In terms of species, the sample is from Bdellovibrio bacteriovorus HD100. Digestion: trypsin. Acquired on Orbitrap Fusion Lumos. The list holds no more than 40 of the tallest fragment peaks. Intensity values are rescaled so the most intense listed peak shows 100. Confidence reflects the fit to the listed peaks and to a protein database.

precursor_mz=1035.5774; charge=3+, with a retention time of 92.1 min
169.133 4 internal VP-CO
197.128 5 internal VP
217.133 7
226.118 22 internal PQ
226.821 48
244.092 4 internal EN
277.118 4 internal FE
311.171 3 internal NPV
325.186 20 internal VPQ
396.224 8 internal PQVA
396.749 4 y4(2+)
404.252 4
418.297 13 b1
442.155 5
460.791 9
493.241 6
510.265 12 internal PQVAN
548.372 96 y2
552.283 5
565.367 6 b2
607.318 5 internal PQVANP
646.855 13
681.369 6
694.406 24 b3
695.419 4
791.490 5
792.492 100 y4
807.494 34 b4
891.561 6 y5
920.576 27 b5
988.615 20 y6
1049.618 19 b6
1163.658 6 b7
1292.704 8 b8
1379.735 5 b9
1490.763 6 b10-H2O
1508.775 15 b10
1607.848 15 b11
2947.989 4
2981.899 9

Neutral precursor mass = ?
Take the m/z, subtract 1.00728, multiply what remains by 3, and you get 3103.710 Da.

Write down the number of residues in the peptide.
The peptide is 22 residues long.

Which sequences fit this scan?
[TMTpro]-IFEIIENESEVPQVANPVPFPK[TMTpro], firm, 99%

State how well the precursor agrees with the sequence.
The theoretical m/z is 1035.5770, which gives an error of +0.4 ppm.

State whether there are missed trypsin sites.
No, none.